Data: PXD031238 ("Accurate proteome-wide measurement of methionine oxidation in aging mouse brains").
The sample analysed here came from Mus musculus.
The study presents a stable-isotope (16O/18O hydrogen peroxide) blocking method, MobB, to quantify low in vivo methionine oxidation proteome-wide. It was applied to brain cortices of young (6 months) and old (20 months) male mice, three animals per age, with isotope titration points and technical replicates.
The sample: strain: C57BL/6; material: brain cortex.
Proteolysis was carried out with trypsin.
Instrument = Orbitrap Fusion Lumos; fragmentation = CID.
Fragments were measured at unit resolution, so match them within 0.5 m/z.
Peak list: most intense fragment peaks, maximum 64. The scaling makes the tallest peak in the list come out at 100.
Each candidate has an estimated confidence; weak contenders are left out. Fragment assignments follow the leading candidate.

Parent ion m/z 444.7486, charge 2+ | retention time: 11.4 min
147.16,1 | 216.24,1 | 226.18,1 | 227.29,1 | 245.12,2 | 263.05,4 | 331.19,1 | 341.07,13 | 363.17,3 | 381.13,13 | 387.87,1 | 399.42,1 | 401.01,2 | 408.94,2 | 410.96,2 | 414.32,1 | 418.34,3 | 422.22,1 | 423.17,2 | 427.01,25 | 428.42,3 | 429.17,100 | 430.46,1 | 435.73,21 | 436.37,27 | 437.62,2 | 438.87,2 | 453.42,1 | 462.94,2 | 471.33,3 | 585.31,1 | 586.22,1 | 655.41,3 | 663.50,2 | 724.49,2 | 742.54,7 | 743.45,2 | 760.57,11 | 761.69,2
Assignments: {"y_4": 418.34, "b_4": 471.33, "b_6": 655.41, "b_7": 742.54, "p-H2O++": 435.73, "b_7 isotope": 743.45}
Call: RVQSPSSK
Estimated confidence: good, 90%
Modified residues: none
Formula: C36H65N13O13
Theoretical neutral mass: 887.4825 Da
Share of listed intensity explained: 14%
Bond coverage: 3 of 7
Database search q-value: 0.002
Observed mass: 887.483 Da